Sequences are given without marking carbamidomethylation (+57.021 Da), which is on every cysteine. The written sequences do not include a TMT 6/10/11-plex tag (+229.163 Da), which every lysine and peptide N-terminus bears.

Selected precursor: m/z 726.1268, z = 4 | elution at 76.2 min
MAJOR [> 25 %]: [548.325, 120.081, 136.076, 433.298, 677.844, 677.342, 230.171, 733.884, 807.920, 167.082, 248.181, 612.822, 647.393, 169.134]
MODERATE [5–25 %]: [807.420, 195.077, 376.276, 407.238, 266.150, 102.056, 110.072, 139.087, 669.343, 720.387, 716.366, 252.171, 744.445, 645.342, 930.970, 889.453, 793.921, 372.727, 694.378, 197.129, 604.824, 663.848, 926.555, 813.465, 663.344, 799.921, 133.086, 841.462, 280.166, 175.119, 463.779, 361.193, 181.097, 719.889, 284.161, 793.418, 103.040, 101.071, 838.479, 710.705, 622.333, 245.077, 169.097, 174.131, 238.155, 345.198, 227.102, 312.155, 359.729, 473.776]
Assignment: DKPM(+15.99)YDEIFYTLS(+79.97)PVDGK
Conf.: high
Close rivals: n/a
Theoretical neutral mass: 2900.4528 Da
Error: +8.7 ppm
Intensity explained: 69%
Backbone bonds with an ion: 11 of 17
Protein match: EH domain-containing protein 3 (Ehd3, Q9QXY6)
Taxon: Mus musculus
Order not shown by the fragments: K2-M4, Y5-D6, Y10-S13
Annotation: y1 (376.276) | y2 (433.298) | y3 (548.325) | y4 (647.393) | y5 (744.445) | y5(2+) (372.727) | b1 (345.198) | b4(2+) (473.776) | b6(2+) (612.822) | b7(2+) (677.342) | b8(2+) (733.884) | b9(2+) (807.420) | y3-17(2+) (266.150) | y6-98 (813.465) | y6-98(2+) (407.238) | y7-98 (926.555) | y7-98(2+) (463.779) | b11-17(2+) (930.970) | int PV-28 (169.134) | int PV (197.129) | int DE (245.077) | int PVD (312.155) | immonium E (102.056) | immonium F (120.081) | immonium Y (136.076) | cleaved tag (230.171) | b7(2+)+i (677.844) | b9(2+)+i (807.920)

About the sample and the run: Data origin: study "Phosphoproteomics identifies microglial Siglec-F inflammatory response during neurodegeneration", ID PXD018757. organism=Mus musculus. Experimental condition: method: TMT labelled, phosphopeptide enrichment, LC-MS/MS. Proteins were subjected to digestion with trypsin. MS/MS fragmentation: HCD.